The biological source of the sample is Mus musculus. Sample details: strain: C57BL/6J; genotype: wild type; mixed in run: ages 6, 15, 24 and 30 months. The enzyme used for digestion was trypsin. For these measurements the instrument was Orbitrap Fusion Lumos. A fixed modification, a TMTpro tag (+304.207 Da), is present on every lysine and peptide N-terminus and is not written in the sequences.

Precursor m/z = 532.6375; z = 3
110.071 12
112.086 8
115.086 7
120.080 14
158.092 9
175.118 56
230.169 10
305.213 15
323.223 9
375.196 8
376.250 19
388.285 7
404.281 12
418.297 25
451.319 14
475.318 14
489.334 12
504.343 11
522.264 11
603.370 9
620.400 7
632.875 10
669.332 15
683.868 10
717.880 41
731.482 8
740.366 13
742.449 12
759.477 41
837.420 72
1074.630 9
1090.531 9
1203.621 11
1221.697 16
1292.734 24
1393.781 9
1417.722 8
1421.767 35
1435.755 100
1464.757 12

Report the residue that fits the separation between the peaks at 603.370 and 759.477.
Delta = 156.107; match: arginine (R) (residue mass 156.101).

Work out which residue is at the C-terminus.
Residue: arginine (R).

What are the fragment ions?
immonium R-17: 112.09
immonium F: 120.08
y1-17: 158.09
y1: 175.12
tag ion: 305.21
y3: 375.20
b1: 376.25
b2: 489.33
y4: 522.26
b3: 603.37
y5: 669.33
a4: 731.48
y6: 740.37
b4-17: 742.45
b4: 759.48
y7: 837.42
b7: 1074.63
y9-17: 1090.53
y10-17: 1203.62
b8: 1221.70
b9: 1292.73
a10: 1393.78
b10: 1421.77

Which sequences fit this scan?
ALNRPAFFAER (prob. 99%)

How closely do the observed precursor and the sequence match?
Compared with the calculated m/z (532.6374), the error amounts to +0.1 ppm.

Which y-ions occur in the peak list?
y1, y3, y4, y5, y6 and y7.

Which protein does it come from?
Annexin A7 (Anxa7, Q07076), residues 389 to 399.

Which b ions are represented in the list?
b1, b2, b3, b4, b7, b8, b9 and b10.